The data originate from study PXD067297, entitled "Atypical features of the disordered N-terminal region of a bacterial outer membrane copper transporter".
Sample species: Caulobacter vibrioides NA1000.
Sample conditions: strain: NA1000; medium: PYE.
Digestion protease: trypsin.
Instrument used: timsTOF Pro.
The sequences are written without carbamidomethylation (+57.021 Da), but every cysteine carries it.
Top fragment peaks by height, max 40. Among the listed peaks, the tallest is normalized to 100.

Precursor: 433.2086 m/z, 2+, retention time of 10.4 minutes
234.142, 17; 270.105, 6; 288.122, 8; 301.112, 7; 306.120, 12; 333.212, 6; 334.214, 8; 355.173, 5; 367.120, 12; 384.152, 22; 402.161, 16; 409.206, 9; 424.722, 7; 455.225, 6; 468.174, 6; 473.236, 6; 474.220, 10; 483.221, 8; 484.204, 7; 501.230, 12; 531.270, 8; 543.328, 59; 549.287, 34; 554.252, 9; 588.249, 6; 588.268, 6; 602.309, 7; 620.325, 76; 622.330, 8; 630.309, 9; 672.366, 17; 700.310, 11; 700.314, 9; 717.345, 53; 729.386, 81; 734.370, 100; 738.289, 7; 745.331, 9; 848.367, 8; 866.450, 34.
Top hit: MNADTVSK
Reliability: very high
Intensity explained: 44%
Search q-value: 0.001
Observed mass: 864.403 Da
Order not fixed by the main ion series: D4-T5, S7-K8
Matched peaks:
mz,ion
734.370,y7+
620.325,y6+
717.345,y7-NH3+
549.287,y5+
234.142,y2+
402.161,internal-NADT
531.270,y5-H2O+
602.309,y6-H2O+
301.112,internal-NAD
333.212,y3+